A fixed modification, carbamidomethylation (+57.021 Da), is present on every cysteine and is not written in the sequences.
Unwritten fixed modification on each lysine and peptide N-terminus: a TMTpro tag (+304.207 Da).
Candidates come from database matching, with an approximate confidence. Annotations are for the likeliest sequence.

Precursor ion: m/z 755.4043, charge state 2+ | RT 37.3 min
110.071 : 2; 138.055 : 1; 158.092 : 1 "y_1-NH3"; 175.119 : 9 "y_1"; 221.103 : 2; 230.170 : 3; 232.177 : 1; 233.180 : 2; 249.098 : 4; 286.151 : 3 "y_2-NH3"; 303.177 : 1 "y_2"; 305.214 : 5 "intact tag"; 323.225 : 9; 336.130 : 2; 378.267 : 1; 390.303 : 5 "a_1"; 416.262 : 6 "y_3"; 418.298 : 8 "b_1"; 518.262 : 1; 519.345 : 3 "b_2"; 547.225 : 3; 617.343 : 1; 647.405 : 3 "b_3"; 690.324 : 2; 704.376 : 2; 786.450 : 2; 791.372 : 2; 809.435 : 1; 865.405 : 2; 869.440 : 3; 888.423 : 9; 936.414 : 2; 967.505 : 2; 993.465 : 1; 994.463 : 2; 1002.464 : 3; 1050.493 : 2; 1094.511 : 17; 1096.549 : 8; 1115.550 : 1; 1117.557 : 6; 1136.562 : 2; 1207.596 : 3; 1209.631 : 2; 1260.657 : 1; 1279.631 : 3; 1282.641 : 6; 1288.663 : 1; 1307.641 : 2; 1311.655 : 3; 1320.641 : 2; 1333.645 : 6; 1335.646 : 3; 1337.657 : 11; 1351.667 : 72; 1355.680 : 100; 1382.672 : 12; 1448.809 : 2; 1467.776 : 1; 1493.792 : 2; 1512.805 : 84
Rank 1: ITQCSAEIQR, strong, 90%
Elemental formula: C56[13C]7H109N17[15N]2O21S; Calculated monoisotopic mass: 1508.7942 Da; Explained intensity: 10%; Bonds covered: 6 of 9; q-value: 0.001; Protein match: Syntaxin-7 (Stx7, O70257); Location: 25-34; Species: Rattus norvegicus

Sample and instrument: The material is from Rattus norvegicus. The sample: material: hippocampus; time: aged (70 weeks old at start); tmt mix: ethanol gavage and water gavage rats; fraction: 22. Proteins were proteolysed with trypsin. MS/MS acquired on Q Exactive HF.